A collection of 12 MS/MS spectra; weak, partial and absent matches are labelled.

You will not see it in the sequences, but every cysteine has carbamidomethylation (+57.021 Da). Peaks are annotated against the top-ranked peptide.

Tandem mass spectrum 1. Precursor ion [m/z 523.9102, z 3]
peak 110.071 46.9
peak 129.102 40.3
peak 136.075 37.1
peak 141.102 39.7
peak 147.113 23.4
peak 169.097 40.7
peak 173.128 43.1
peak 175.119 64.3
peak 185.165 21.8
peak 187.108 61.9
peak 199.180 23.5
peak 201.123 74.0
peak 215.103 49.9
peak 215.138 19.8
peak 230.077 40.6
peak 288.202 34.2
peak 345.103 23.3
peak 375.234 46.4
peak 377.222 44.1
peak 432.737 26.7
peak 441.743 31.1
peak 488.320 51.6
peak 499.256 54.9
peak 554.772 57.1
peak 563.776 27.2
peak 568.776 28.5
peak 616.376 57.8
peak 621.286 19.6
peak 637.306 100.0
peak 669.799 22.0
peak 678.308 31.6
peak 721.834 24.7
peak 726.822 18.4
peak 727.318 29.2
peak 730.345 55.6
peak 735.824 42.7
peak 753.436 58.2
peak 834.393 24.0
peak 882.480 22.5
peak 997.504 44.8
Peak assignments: no ion series assigned
Sequences that fit: not identified

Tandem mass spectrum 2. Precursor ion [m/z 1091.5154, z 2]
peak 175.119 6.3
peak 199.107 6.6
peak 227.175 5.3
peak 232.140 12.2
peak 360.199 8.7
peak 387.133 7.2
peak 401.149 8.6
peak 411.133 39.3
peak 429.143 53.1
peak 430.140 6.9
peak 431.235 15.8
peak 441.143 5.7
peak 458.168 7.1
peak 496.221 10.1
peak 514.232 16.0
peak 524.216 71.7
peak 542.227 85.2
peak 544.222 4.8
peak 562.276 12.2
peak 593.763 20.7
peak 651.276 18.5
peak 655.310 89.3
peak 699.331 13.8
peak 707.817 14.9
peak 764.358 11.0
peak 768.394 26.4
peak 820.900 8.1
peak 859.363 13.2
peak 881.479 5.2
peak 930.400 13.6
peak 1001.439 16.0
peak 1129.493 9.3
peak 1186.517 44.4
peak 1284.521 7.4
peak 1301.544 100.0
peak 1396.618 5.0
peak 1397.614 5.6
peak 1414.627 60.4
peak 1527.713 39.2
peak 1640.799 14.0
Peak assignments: no ion series assigned
Sequences that fit: unidentified

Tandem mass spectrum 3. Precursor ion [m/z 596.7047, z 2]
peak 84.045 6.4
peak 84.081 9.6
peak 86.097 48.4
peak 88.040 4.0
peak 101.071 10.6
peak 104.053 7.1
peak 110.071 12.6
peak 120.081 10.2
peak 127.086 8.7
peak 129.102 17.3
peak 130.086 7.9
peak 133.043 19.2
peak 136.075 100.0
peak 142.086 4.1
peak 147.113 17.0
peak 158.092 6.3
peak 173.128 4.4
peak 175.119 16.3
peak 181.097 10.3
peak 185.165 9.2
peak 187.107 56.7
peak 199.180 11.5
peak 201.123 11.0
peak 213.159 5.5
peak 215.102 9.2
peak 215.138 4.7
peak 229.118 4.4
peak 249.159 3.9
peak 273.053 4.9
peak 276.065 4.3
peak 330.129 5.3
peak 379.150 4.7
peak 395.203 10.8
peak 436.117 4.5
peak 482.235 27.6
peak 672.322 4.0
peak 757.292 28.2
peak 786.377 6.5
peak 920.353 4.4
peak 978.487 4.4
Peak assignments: no ion series assigned
Sequences that fit: no reliable match

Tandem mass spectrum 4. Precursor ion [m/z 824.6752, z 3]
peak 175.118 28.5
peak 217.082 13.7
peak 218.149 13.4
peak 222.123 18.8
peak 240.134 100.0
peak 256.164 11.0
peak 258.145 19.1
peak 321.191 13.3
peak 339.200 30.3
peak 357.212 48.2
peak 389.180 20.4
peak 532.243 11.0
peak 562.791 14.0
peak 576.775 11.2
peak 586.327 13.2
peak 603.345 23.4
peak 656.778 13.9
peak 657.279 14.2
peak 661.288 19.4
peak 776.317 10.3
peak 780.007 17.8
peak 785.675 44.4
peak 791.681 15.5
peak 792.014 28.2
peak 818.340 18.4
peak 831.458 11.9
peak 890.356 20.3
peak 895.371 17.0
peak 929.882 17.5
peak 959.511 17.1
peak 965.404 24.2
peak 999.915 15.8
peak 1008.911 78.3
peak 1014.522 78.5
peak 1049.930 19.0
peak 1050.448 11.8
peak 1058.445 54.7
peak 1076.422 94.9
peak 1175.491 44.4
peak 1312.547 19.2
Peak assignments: no ion series assigned
Sequences that fit: unknown

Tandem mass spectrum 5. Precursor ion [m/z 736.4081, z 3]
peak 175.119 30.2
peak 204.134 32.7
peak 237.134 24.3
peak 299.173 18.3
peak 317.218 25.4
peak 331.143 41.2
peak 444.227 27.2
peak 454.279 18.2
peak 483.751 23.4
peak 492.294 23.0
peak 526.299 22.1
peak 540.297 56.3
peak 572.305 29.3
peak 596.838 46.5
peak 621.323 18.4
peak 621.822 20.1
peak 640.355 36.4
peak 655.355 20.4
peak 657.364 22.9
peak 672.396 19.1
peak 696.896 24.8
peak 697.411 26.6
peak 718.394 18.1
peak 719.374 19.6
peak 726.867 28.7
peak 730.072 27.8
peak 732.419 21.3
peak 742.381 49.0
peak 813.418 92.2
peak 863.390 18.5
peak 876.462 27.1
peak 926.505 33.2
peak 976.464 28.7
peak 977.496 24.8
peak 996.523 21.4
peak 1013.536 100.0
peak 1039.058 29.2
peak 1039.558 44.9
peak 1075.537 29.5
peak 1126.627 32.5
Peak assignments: no ion series assigned
Sequences that fit: none found

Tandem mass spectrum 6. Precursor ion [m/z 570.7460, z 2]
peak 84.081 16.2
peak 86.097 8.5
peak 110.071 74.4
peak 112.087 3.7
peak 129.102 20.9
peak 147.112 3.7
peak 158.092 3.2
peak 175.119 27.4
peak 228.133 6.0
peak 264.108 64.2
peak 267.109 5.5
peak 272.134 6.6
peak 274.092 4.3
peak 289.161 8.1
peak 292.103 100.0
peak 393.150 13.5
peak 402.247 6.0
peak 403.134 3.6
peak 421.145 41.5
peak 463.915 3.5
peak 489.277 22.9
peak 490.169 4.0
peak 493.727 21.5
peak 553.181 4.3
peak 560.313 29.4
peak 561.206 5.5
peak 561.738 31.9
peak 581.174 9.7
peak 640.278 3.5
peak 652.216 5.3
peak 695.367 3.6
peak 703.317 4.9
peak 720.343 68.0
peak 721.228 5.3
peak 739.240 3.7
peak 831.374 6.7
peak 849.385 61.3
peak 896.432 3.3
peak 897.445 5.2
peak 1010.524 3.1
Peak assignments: no ion series assigned
Sequences that fit: unknown

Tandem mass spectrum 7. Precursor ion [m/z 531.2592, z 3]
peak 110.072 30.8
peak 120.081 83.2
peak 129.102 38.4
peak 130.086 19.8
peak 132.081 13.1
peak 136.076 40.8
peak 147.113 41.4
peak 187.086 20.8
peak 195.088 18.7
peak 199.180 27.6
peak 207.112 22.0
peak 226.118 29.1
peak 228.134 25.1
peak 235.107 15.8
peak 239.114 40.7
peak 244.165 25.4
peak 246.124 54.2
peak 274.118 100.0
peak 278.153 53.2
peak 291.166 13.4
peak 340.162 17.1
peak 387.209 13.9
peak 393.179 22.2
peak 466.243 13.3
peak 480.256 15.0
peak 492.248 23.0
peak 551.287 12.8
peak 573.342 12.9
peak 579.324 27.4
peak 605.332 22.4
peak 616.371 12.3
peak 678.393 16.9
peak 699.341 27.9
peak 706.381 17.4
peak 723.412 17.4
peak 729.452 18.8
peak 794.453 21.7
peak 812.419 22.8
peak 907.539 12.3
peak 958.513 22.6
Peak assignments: no ion series assigned
Sequences that fit: unidentified

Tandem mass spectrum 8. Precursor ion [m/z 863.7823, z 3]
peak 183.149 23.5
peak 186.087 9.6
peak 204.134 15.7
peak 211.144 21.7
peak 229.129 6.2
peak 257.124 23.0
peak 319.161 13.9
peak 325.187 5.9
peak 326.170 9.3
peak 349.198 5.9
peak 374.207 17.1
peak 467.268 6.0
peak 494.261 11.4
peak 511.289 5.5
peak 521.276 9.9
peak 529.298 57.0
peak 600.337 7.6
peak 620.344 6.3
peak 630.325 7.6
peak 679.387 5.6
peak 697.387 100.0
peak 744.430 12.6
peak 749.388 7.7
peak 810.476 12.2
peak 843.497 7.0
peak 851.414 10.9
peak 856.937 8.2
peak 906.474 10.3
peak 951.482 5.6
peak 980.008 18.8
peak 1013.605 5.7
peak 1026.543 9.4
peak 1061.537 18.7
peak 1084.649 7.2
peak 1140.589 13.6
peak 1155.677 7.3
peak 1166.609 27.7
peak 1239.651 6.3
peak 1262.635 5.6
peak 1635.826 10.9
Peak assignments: no ion series assigned
Sequences that fit: no confident match

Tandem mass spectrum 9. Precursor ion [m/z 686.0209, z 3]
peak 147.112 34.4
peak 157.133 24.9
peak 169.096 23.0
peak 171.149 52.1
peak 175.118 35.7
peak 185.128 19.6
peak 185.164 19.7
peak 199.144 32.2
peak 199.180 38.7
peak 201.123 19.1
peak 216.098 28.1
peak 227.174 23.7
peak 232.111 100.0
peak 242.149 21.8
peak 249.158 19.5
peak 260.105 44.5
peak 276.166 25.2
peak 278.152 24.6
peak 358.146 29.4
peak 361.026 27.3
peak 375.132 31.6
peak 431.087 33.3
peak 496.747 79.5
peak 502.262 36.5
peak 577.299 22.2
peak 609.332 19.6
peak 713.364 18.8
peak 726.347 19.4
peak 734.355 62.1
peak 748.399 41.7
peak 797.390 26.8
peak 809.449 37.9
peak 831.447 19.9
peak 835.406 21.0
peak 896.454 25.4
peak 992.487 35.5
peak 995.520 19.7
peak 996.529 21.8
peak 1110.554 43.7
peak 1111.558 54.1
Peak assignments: no ion series assigned
Sequences that fit: no reliable match

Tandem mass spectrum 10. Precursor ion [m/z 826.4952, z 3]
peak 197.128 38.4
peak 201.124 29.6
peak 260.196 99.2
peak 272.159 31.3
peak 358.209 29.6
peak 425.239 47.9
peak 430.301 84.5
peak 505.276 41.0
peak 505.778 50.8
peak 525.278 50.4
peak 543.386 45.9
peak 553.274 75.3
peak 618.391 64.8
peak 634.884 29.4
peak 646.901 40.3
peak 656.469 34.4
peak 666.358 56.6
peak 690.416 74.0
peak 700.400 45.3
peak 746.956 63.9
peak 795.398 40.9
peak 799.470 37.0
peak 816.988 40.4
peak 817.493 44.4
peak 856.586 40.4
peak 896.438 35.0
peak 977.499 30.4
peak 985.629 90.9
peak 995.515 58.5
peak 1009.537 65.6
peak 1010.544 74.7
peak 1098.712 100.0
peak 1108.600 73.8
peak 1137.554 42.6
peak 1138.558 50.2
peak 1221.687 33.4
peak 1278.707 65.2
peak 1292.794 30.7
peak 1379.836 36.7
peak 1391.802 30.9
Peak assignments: no ion series assigned
Sequences that fit: no confident match

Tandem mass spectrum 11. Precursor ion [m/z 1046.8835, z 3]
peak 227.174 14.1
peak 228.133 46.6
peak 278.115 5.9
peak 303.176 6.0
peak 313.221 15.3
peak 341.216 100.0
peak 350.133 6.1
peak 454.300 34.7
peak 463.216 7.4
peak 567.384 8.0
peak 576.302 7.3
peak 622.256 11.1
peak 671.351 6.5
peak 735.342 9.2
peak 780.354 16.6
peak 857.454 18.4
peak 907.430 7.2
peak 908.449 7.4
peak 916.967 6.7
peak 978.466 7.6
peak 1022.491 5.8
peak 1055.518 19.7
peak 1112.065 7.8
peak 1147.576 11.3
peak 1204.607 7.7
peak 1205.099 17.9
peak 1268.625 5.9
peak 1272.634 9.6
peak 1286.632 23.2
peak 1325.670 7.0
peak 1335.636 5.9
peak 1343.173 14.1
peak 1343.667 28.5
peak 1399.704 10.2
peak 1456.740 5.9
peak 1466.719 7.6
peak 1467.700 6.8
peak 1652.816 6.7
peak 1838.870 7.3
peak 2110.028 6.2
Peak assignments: no ion series assigned
Sequences that fit: no confident match

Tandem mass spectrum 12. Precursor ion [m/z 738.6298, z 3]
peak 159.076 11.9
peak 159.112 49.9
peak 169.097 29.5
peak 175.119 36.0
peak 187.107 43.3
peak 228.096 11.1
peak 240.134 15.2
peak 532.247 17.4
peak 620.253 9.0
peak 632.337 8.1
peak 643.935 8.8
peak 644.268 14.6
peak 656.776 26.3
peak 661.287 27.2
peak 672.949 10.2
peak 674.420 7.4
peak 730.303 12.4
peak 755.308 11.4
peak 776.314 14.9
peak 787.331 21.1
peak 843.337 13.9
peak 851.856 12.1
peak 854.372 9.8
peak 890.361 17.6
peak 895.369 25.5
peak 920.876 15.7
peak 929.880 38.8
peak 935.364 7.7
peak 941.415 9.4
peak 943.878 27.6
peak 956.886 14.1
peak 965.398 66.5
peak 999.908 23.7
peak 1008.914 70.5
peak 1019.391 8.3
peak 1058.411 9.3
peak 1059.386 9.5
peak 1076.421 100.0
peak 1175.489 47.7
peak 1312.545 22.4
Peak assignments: 175.119: y1 +R; 532.247: y4 +NQD; 661.287: y5 +E; 776.314: y6 +D; 890.361: y7 +N; 1019.391: y8 +E; 1076.421: y9 +G; 1175.489: y10 +V; 1312.545: y11 +H; 656.776: y11^2; 730.303: y12^2 +F; 787.331: y13^2 +N; 851.856: y14^2 +E; 895.369: y15^2 +S; 187.107: b2 +VS; 644.268: y5-NH3; 1058.411: y9-H2O; 1059.386: y9-NH3; 843.337: y14-NH3^2; 929.880: y16-H3PO4^2; 965.398: y17-H3PO4^2; 1008.914: y18-H3PO4^2; 169.097: b2-H2O; 240.134: b3-H2O; 941.415: b9-H3PO4; 159.112: a2; 159.076: SA internal
Sequences that fit:
* VSAS(+79.97)SENFHVGENDENQDR (60%)
* VSASS(+79.97)ENFHVGENDENQDR (40%)
Same sequence; the site is what is uncertain.

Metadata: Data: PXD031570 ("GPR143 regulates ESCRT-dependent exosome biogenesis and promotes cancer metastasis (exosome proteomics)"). The biological material was derived from Homo sapiens. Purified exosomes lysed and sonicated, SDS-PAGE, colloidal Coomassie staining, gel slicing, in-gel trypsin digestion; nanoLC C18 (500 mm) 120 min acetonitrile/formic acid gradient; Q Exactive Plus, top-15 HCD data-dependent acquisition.